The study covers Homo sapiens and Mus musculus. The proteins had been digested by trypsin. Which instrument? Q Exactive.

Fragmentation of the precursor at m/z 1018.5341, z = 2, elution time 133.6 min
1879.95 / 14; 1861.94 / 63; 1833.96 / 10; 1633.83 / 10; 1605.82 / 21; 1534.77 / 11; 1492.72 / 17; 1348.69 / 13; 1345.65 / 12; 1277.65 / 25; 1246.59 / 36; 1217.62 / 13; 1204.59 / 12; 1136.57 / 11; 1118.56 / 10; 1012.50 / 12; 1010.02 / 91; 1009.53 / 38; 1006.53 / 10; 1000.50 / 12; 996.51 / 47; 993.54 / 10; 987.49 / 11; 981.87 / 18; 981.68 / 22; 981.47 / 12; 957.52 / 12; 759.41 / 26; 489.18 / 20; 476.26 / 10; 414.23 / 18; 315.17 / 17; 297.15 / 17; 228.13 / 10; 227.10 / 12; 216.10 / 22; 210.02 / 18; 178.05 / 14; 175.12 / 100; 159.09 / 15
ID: NTVVLFVPQQEAWVVER and a sodium ion in place of a proton (+21.982 Da), position not fixed by the fragments
Certainty: 90%
Organism: Homo sapiens
Matched peaks:
m/z 175.12: y(1)
m/z 1010.02: precursor-17^2
m/z 1861.94: b(16)
m/z 1009.53: precursor-18^2
m/z 1246.59: y(10)-17
m/z 759.41: y(6)
m/z 1277.65: b(11)
m/z 216.10: b(2)
m/z 1605.82: y(13)-17
m/z 414.23: b(4)
m/z 315.17: b(3)
m/z 297.15: b(3)-18
m/z 1492.72: y(12)-17
m/z 159.09: immonium W
m/z 1348.69: b(12)
m/z 1345.65: y(11)-17
m/z 1534.77: b(13)
m/z 1633.83: b(14)